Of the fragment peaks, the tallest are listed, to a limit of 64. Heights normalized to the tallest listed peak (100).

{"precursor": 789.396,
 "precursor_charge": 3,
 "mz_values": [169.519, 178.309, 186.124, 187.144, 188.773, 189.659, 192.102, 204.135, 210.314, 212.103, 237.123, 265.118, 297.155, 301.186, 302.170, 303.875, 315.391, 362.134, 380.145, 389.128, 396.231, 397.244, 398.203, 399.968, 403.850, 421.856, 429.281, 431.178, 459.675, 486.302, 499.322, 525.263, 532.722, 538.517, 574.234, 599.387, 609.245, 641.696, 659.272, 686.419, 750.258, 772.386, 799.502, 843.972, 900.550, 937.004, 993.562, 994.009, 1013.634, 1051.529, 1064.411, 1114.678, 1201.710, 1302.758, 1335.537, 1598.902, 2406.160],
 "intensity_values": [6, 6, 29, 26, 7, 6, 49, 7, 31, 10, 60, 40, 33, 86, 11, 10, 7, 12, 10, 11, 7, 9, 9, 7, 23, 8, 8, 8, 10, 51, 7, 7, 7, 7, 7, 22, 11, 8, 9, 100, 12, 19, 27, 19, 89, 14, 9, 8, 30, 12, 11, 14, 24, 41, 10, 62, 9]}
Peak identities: 204.135 is y2, 301.186 is y3, 429.281 is y4, 486.302 is y5, 599.387 is y6, 686.419 is y7, 799.502 is y8, 900.550 is y9, 1013.634 is y10, 1114.678 is y11, 1201.710 is y12, 1302.758 is y13, 1598.902 is y16, 994.009 is y20^2+, 1051.529 is y21^2+, 265.118 is b2, 380.145 is b3, 1064.411 is b10, 186.124 is y2-H2O, 362.134 is b3-H2O, 750.258 is b7-H2O, 1335.537 is b13-H2O, 237.123 is a2, 297.155 is internal PAQ, 302.170 is internal STI, 389.128 is internal TDN(+0.98)G, 398.203 is internal PAQT
Call: YTDN(+0.98)GESPAQTSTITISIGKPGK
Probability correct: 50%
Alternative assignments: YTDNGESPAQ(+0.98)TSTITISIGKPGK (35%); none of these (15%)
These differ only in where the modification sits.

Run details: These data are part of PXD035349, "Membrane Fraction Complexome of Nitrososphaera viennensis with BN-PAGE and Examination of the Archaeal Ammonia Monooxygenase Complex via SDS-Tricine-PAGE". The material is from Nitrososphaera viennensis EN76. Membrane fractions were isolated by ultracentrifugation, solubilised with DDM and separated by 3-12% BN-PAGE or 15% SDS-Tricine-PAGE. Gel bands were reduced, alkylated and digested with trypsin, chymotrypsin or GluC, then desalted on C18 StageTips. Analysis by nanoLC-MS/MS on a Q Exactive HF-X with HCD. Experimental condition: strain: EN76; material: membrane fraction; medium: freshwater medium with ammonium chloride and pyruvate; setting: continuous bioreactor culture; extract: n-dodecyl-beta-D-maltoside solubilised membrane proteins, gel bands. The peptides come from proteins digested with trypsin. Fragment peaks have been charge-reduced to 1+ wherever their charge could be determined.